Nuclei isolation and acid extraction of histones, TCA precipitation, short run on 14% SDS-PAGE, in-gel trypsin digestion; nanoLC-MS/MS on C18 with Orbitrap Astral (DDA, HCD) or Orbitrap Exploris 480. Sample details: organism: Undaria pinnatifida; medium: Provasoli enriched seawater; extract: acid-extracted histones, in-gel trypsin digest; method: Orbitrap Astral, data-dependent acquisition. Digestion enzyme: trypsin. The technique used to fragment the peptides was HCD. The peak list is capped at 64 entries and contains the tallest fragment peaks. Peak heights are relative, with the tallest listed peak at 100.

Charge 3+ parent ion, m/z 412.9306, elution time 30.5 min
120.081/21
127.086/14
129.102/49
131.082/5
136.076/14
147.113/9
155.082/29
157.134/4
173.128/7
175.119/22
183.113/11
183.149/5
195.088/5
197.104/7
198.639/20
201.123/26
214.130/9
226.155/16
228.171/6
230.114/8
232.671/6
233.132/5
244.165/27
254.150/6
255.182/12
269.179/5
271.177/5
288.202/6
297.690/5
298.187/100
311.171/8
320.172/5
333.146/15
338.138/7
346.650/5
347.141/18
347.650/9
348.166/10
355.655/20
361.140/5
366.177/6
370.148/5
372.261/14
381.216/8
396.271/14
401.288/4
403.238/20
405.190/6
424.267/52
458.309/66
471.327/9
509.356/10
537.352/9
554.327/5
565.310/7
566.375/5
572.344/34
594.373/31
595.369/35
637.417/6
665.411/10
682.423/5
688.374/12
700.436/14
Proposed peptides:
1) GRPLLGATVKPK, almost certain
Mods: none; Error: -1.1 ppm; Cleavage: one end was not made by the enzyme
Marked peaks: 147.113 y1, 244.165 y2, 372.261 y3, 471.327 y4, 700.436 y7, 214.130 b2, 424.267 b4, 537.352 b5, 269.179 b5^2, 594.373 b6, 297.690 b6^2, 665.411 b7, 129.102 y1-18, 226.155 y2-18, 682.423 y7-18, 197.104 b2-17, 396.271 a4, 509.356 a5, 566.375 a6, 637.417 a7, 230.114 int. GAT